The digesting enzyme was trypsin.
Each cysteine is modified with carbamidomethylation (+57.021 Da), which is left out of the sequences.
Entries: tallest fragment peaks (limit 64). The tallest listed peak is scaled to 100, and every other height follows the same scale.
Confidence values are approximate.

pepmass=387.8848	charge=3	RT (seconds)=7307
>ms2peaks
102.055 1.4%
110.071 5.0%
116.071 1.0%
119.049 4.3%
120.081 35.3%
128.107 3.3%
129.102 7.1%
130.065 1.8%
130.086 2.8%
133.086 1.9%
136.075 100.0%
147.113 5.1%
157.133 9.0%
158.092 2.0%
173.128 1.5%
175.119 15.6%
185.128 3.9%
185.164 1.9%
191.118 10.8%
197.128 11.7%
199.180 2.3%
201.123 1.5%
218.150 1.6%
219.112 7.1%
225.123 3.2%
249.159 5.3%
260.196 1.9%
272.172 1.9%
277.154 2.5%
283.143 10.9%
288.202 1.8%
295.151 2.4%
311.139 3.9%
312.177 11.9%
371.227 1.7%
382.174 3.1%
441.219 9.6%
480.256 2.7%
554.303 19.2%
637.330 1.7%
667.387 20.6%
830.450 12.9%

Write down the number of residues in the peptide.
Its length is 9 residues.

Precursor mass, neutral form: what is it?
The neutral mass is 1160.633 Da, from (m/z − 1.00728) × 3.

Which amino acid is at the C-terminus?
Arginine, written R.

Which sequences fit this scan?
IAFYLLEHR (99%)

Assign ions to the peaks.
mz,ion
102.055,imm E
110.071,imm H
120.081,imm F
136.075,imm Y
157.133,a2
158.092,y1-NH3
175.119,y1
185.128,b2
191.118,int AF-CO
219.112,int AF
249.159,int YL-CO
277.154,int YL
283.143,int FY-CO
295.151,y2-NH3
311.139,int FY
312.177,y2
382.174,int AFY
441.219,y3
480.256,y7-H2O^2+
554.303,y4
667.387,y5
830.450,y6

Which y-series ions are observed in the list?
y1, y2, y3, y4, y5 and y6.